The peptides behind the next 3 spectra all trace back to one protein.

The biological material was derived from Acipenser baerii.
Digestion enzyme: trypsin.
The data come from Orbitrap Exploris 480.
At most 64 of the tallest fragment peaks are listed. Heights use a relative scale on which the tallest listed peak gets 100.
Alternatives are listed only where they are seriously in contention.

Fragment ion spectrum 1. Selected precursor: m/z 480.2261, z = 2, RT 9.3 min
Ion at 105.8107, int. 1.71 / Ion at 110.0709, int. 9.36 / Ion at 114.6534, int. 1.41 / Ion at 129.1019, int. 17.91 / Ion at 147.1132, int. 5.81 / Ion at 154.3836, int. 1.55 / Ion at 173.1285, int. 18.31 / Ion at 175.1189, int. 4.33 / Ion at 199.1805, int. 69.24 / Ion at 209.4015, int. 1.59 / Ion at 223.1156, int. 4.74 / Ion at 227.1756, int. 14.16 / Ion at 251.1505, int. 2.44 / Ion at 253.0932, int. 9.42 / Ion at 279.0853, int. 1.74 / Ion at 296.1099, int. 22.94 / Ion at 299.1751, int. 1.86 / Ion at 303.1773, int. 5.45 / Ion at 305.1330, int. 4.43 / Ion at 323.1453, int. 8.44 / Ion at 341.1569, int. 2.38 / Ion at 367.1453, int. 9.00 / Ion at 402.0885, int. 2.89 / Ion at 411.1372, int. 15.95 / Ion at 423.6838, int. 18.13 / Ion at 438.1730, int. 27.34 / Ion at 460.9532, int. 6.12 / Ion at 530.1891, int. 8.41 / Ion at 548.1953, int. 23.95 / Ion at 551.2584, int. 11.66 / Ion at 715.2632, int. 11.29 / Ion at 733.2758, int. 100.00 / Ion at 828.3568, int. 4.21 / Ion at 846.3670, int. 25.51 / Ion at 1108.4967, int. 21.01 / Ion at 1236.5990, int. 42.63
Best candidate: IIGQHN(deam)C(mmts)K [99%]
Fragment ions:
Ion at 105.8107, int. 1.71 = ? / Ion at 110.0709, int. 9.36 = immonium H / Ion at 114.6534, int. 1.41 = ? / Ion at 129.1019, int. 17.91 = y1-H2O / Ion at 147.1132, int. 5.81 = y1 / Ion at 154.3836, int. 1.55 = ? / Ion at 173.1285, int. 18.31 = ? / Ion at 175.1189, int. 4.33 = ? / Ion at 199.1805, int. 69.24 = a2 / Ion at 209.4015, int. 1.59 = ? / Ion at 223.1156, int. 4.74 = ? / Ion at 227.1756, int. 14.16 = b2 / Ion at 251.1505, int. 2.44 = ? / Ion at 253.0932, int. 9.42 = HN(deam) internal / Ion at 279.0853, int. 1.74 = y2-NH3 / Ion at 296.1099, int. 22.94 = y2 / Ion at 299.1751, int. 1.86 = ? / Ion at 303.1773, int. 5.45 = ? / Ion at 305.1330, int. 4.43 = ? / Ion at 323.1453, int. 8.44 = GQH internal / Ion at 341.1569, int. 2.38 = ? / Ion at 367.1453, int. 9.00 = y6++ / Ion at 402.0885, int. 2.89 = HN(deam)C(mmts) internal / Ion at 411.1372, int. 15.95 = y3 / Ion at 423.6838, int. 18.13 = y7++ / Ion at 438.1730, int. 27.34 = GQHN(deam) internal / Ion at 460.9532, int. 6.12 = ? / Ion at 530.1891, int. 8.41 = y4-H2O / Ion at 548.1953, int. 23.95 = y4 / Ion at 551.2584, int. 11.66 = ? / Ion at 715.2632, int. 11.29 = ? / Ion at 733.2758, int. 100.00 = y6 / Ion at 828.3568, int. 4.21 = ? / Ion at 846.3670, int. 25.51 = y7 / Ion at 1108.4967, int. 21.01 = ? / Ion at 1236.5990, int. 42.63 = ?

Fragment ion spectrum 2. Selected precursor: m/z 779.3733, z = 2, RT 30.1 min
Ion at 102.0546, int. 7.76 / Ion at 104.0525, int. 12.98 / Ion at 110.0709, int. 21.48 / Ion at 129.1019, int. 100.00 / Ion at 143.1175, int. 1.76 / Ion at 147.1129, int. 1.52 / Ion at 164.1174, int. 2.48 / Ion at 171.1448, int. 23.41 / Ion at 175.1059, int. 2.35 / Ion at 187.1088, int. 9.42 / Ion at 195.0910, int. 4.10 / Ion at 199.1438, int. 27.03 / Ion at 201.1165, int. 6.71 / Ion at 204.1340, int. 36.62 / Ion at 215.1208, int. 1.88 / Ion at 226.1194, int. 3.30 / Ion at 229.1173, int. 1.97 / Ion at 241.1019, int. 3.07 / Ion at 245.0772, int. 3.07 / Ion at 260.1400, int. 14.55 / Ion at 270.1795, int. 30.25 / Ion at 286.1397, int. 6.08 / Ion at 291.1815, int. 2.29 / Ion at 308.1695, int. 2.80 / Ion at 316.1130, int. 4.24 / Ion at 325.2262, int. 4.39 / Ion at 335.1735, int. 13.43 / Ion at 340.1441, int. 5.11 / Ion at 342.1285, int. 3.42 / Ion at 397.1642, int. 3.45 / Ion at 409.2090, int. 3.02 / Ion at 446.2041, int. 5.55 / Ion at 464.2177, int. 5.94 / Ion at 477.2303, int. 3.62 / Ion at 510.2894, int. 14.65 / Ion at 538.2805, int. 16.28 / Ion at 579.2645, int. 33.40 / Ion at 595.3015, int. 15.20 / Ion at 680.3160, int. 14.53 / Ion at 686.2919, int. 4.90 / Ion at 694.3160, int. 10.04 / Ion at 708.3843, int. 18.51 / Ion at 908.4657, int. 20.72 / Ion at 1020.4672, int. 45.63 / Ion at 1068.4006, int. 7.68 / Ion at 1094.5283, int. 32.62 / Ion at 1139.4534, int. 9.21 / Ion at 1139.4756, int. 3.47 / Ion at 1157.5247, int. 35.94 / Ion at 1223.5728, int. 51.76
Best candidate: VVAMHGLAEADEMKG [99%]
Fragment ions:
Ion at 102.0546, int. 7.76 = immonium E / Ion at 104.0525, int. 12.98 = immonium M / Ion at 110.0709, int. 21.48 = immonium H / Ion at 129.1019, int. 100.00 = ? / Ion at 143.1175, int. 1.76 = ? / Ion at 147.1129, int. 1.52 = ? / Ion at 164.1174, int. 2.48 = ? / Ion at 171.1448, int. 23.41 = ? / Ion at 175.1059, int. 2.35 = ? / Ion at 187.1088, int. 9.42 = y2-NH3 / Ion at 195.0910, int. 4.10 = ? / Ion at 199.1438, int. 27.03 = b2 / Ion at 201.1165, int. 6.71 = ? / Ion at 204.1340, int. 36.62 = y2 / Ion at 215.1208, int. 1.88 = ? / Ion at 226.1194, int. 3.30 = ? / Ion at 229.1173, int. 1.97 = ? / Ion at 241.1019, int. 3.07 = ? / Ion at 245.0772, int. 3.07 = DE internal / Ion at 260.1400, int. 14.55 = MK internal / Ion at 270.1795, int. 30.25 = b3 / Ion at 286.1397, int. 6.08 = ? / Ion at 291.1815, int. 2.29 = ? / Ion at 308.1695, int. 2.80 = HGL internal / Ion at 316.1130, int. 4.24 = EAD internal / Ion at 325.2262, int. 4.39 = ? / Ion at 335.1735, int. 13.43 = y3 / Ion at 340.1441, int. 5.11 = AMH internal / Ion at 342.1285, int. 3.42 = ? / Ion at 397.1642, int. 3.45 = AMHG internal / Ion at 409.2090, int. 3.02 = ? / Ion at 446.2041, int. 5.55 = y4-H2O / Ion at 464.2177, int. 5.94 = y4 / Ion at 477.2303, int. 3.62 = ? / Ion at 510.2894, int. 14.65 = ? / Ion at 538.2805, int. 16.28 = b5 / Ion at 579.2645, int. 33.40 = y11++ / Ion at 595.3015, int. 15.20 = b6 / Ion at 680.3160, int. 14.53 = ? / Ion at 686.2919, int. 4.90 = ? / Ion at 694.3160, int. 10.04 = ? / Ion at 708.3843, int. 18.51 = b7 / Ion at 908.4657, int. 20.72 = b9 / Ion at 1020.4672, int. 45.63 = y10 / Ion at 1068.4006, int. 7.68 = ? / Ion at 1094.5283, int. 32.62 = b11 / Ion at 1139.4534, int. 9.21 = ? / Ion at 1139.4756, int. 3.47 = ? / Ion at 1157.5247, int. 35.94 = y11 / Ion at 1223.5728, int. 51.76 = b12

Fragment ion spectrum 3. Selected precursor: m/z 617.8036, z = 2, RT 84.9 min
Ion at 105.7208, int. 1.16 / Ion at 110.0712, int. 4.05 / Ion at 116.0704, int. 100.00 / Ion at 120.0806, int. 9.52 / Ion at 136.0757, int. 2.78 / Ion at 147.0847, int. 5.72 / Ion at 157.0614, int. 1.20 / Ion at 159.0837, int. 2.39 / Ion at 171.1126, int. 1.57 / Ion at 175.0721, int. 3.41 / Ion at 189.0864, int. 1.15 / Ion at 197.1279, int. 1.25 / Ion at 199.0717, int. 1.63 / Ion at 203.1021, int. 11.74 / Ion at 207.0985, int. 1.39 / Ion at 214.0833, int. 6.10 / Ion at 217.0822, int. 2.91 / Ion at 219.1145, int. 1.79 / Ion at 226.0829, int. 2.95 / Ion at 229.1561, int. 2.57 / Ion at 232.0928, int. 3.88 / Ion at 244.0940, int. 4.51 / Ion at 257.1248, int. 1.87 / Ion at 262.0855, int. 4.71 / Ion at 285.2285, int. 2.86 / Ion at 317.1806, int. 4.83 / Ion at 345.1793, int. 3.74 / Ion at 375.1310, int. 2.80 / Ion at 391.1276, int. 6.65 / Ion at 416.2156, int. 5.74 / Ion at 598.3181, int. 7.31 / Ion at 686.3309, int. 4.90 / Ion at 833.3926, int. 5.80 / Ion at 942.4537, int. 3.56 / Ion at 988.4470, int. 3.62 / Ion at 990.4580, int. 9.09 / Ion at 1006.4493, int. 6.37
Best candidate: SSGLASIM(ox)NEIP [99%]
Fragment ions:
Ion at 105.7208, int. 1.16 = ? / Ion at 110.0712, int. 4.05 = ? / Ion at 116.0704, int. 100.00 = y1 / Ion at 120.0806, int. 9.52 = ? / Ion at 136.0757, int. 2.78 = ? / Ion at 147.0847, int. 5.72 = ? / Ion at 157.0614, int. 1.20 = b2-H2O / Ion at 159.0837, int. 2.39 = ? / Ion at 171.1126, int. 1.57 = GL internal / Ion at 175.0721, int. 3.41 = b2 / Ion at 189.0864, int. 1.15 = ? / Ion at 197.1279, int. 1.25 = ? / Ion at 199.0717, int. 1.63 = ? / Ion at 203.1021, int. 11.74 = ? / Ion at 207.0985, int. 1.39 = ? / Ion at 214.0833, int. 6.10 = b3-H2O / Ion at 217.0822, int. 2.91 = ? / Ion at 219.1145, int. 1.79 = ? / Ion at 226.0829, int. 2.95 = NE-H2O internal / Ion at 229.1561, int. 2.57 = y2 / Ion at 232.0928, int. 3.88 = b3 / Ion at 244.0940, int. 4.51 = NE internal / Ion at 257.1248, int. 1.87 = ? / Ion at 262.0855, int. 4.71 = M(ox)N internal / Ion at 285.2285, int. 2.86 = ? / Ion at 317.1806, int. 4.83 = a4 / Ion at 345.1793, int. 3.74 = b4 / Ion at 375.1310, int. 2.80 = ? / Ion at 391.1276, int. 6.65 = M(ox)NE internal / Ion at 416.2156, int. 5.74 = b5 / Ion at 598.3181, int. 7.31 = b7-H2O / Ion at 686.3309, int. 4.90 = ? / Ion at 833.3926, int. 5.80 = ? / Ion at 942.4537, int. 3.56 = b10-CH4SO / Ion at 988.4470, int. 3.62 = b10-H2O / Ion at 990.4580, int. 9.09 = ? / Ion at 1006.4493, int. 6.37 = b10

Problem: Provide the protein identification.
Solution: Vitellogenin (EOD39_13742, A0A662YPA3, Acipenser ruthenus).